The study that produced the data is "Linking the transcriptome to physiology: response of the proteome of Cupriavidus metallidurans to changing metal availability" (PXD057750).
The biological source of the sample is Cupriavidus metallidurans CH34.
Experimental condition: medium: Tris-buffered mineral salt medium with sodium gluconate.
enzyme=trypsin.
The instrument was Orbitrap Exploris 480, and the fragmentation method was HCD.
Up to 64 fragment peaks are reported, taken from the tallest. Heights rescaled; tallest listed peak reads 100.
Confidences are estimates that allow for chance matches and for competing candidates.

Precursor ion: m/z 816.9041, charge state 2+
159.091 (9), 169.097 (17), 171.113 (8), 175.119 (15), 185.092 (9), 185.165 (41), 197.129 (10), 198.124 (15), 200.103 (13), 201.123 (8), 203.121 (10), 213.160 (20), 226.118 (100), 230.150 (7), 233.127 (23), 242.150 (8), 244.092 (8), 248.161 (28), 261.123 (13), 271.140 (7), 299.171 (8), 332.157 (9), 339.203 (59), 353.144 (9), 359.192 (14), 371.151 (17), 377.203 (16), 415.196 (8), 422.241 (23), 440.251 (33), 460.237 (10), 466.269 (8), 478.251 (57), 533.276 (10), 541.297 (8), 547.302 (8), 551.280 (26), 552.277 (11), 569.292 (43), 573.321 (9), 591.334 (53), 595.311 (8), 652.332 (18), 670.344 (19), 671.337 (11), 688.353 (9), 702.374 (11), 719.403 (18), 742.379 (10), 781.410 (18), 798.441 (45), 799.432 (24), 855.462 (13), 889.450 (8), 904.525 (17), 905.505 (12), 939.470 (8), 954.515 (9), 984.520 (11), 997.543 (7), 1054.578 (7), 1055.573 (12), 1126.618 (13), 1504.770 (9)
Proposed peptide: MDPYATVLFEYGVK 0.90
PTMs: none | Formula: C77H113N15O22S | Calculated monoisotopic mass: 1631.7905 Da | Error: +1.9 ppm | Backbone bonds with an ion: 6 of 13 | Protein match: Hydro-lyases, Fe-S type, tartrate/fumarate subfamily, beta region (fumB, Q1LBZ6) | Observed mass: 1631.794 Da | Order taken from the database: M1-Y4, T6-V7, Y11-K14
Peak identities:
159.091 9 n/a
169.097 17 n/a
171.113 8 n/a
175.119 15 n/a
185.092 9 n/a
185.165 41 n/a
197.129 10 n/a
198.124 15 n/a
200.103 13 n/a
201.123 8 n/a
203.121 10 n/a
213.160 20 n/a
226.118 100 n/a
230.150 7 n/a
233.127 23 n/a
242.150 8 n/a
244.092 8 n/a
248.161 28 n/a
261.123 13 n/a
271.140 7 n/a
299.171 8 n/a
332.157 9 n/a
339.203 59 n/a
353.144 9 n/a
359.192 14 n/a
371.151 17 n/a
377.203 16 n/a
415.196 8 n/a
422.241 23 n/a
440.251 33 n/a
460.237 10 n/a
466.269 8 y4
478.251 57 n/a
533.276 10 n/a
541.297 8 n/a
547.302 8 n/a
551.280 26 n/a
552.277 11 n/a
569.292 43 n/a
573.321 9 n/a
591.334 53 n/a
595.311 8 y5
652.332 18 n/a
670.344 19 n/a
671.337 11 n/a
688.353 9 n/a
702.374 11 n/a
719.403 18 n/a
742.379 10 y6
781.410 18 n/a
798.441 45 n/a
799.432 24 n/a
855.462 13 y7
889.450 8 n/a
904.525 17 n/a
905.505 12 n/a
939.470 8 n/a
954.515 9 n/a
984.520 11 n/a
997.543 7 n/a
1054.578 7 n/a
1055.573 12 y9
1126.618 13 y10
1504.770 9 n/a